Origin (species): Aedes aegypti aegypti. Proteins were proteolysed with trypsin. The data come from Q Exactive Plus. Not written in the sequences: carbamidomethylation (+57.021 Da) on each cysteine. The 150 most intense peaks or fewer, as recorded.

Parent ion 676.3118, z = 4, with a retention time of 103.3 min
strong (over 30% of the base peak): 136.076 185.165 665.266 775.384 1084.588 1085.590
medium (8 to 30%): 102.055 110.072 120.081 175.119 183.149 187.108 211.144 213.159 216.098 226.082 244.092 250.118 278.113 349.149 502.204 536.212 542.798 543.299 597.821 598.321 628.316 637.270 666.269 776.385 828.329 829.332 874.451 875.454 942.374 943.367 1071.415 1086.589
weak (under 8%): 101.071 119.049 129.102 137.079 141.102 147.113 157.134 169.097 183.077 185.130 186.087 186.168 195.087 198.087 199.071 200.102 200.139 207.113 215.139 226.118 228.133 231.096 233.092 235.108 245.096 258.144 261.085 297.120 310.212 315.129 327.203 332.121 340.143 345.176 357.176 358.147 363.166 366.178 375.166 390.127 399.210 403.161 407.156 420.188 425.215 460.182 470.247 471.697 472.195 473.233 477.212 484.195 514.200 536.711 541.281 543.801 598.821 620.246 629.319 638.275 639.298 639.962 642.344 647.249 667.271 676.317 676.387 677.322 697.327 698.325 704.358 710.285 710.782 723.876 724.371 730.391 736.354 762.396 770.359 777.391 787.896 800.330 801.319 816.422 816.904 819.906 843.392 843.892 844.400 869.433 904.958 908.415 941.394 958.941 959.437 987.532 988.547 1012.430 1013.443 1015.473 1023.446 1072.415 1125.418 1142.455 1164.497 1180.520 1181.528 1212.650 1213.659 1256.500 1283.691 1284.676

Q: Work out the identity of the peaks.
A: 175.12 y1 +R, 399.21 y3 +SH, 470.25 y4 +A, 541.28 y5 +A, 628.32 y6 +S, 775.38 y7 +F, 874.45 y8 +V, 987.53 y9 +I, 1084.59 y10 +P, 542.80 y10++, 1212.65 y11 +Q, 1283.69 y12 +A, 642.34 y12++, 723.88 y13++ +Y, 816.42 y15++ +AN, 195.09 b2 +HG, 358.15 b3 +Y, 502.20 b5 +SG, 665.27 b6 +Y, 828.33 b7 +Y, 942.37 b8 +N, 1071.42 b9 +E, 536.21 b9++, 1142.46 b10 +A, 1256.50 b11 +N, 710.29 b12++ +Y, 597.82 y11-H2O++, 340.14 b3-H2O, 484.20 b5-H2O, 1125.42 b10-NH3, 801.32 b14-NH3++, 637.27 a6, 800.33 a7, 676.32 prec++++, 183.15 PI-CO internal, 185.17 IV-CO internal, 186.09 AN internal, 200.10 AQ internal, 207.11 YA-CO internal, 211.14 PI internal, 213.16 IV internal, 216.10 NE-CO internal, 226.08 NE-H2O internal, 226.12 QP internal, 235.11 YA internal, 244.09 NE internal, 250.12 YN-CO internal, 278.11 YN internal, 297.12 NEA-H2O internal, 310.21 PIV internal, 315.13 NEA internal, 349.15 ANY internal, 363.17 YAQ internal, 407.16 YNE internal, 420.19 ANYA internal, 477.21 NYAQ internal, 101.07 imm Q, 102.06 imm E, 110.07 imm H, 120.08 imm F, 136.08 imm Y, 137.08 imm Y isotope, 186.17 IV-CO internal isotope, 245.10 NE internal isotope, 536.71 b9++ isotope, 543.30 y10++ isotope, 543.80 y10++ 2nd isotope, 598.32 y11-H2O++ isotope, 598.82 y11-H2O++ 2nd isotope, 629.32 y6 isotope, 638.28 a6 isotope, 666.27 b6 isotope, 667.27 b6 2nd isotope, 710.78 b12++ isotope, 724.37 y13++ isotope, 776.39 y7 isotope, 777.39 y7 2nd isotope, 829.33 b7 isotope, 875.45 y8 isotope, 1072.42 b9 isotope, 1085.59 y10 isotope, 1086.59 y10 2nd isotope, 1213.66 y11 isotope

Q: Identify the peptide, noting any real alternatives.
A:
* HGYSGYYNEANYAQPIVFSAASHR | 99%

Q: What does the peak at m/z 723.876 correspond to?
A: It is y13++ at m/z 723.876: the last 13 residues (YAQPIVFSAASHR), charge 2+.